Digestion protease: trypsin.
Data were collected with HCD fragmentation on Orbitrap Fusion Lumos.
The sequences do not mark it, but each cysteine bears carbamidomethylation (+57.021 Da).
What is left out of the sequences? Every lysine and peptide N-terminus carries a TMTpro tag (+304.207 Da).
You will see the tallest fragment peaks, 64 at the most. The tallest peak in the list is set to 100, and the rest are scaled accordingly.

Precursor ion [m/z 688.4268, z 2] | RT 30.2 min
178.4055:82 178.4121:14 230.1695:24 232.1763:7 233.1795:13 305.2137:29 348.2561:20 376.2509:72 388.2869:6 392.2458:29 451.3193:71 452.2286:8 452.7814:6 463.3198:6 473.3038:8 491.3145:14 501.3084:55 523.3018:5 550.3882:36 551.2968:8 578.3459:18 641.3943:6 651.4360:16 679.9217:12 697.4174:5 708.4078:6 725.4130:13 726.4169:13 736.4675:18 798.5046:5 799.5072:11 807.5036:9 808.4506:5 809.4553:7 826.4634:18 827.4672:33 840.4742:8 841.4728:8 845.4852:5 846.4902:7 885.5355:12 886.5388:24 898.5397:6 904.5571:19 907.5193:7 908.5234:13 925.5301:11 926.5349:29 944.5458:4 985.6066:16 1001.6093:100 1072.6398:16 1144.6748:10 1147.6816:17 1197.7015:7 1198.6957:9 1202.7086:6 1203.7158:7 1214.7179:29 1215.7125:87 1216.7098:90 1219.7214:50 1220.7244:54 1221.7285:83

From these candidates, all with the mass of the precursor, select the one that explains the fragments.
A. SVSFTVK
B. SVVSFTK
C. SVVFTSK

Candidate A: SVSFTVK.

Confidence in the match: 0.99
Peak assignments:
451.3193	y(1)
550.3882	y(2)
651.4360	y(3)
798.5046	y(4)
885.5355	y(5)
392.2458	b(1)
491.3145	b(2)
578.3459	b(3)
725.4130	b(4)
826.4634	b(5)
925.5301	b(6)
473.3038	b(2)-H2O
808.4506	b(5)-H2O
907.5193	b(6)-H2O
463.3198	a(2)
697.4174	a(4)
305.2137	tag ion